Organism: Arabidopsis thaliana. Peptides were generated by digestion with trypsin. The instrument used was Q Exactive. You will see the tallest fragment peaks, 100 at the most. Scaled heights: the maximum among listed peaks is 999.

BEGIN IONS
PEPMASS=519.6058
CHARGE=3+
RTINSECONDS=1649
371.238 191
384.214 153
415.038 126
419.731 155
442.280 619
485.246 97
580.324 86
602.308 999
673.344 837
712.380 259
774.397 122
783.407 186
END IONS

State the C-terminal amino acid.
R, arginine.

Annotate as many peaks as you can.
y_3 +VPR 371.238 | y_4 +A 442.280 | y_5 +C[+57.0215] 602.308 | y_6 +A 673.344 | y_7 +T 774.397 | b_4 485.246 | b_6 +LN 712.380 | b_7 +A 783.407 | b_5-H2O 580.324

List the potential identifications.
FVHTLNATAC[+57.0215]AVPR - 0.99